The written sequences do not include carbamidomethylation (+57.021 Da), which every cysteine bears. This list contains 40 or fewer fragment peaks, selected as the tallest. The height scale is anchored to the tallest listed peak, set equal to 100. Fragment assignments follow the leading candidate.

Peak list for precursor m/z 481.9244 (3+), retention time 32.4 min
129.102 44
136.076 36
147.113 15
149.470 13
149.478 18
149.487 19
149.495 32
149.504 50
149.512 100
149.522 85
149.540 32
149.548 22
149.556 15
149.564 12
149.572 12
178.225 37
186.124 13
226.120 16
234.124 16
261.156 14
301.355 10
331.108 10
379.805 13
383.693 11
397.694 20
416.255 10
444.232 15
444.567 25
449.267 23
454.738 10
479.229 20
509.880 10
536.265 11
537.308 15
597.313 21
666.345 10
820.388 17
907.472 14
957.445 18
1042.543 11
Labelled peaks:
ion	m/z
y1-H2O	129.10
immonium Y	136.08
y1	147.11
y2	261.16
b6++	397.69
y10+++	444.23
y7++	454.74
y4	537.31
y9++	597.31
b7	907.47
Likeliest peptide: LHEREEIYINK
Assignment confidence: 99%
Modified residues: none | Calculated monoisotopic mass: 1442.7518 Da | Error: -0.3 ppm | Protein's organism: Plasmodium berghei | Stretches of unproven order: E3-R4, Y8-I9

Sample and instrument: The sample is from Plasmodium berghei ANKA. Sample conditions: strain: ANKA. Digest: trypsin. Spectra from Orbitrap Fusion Lumos.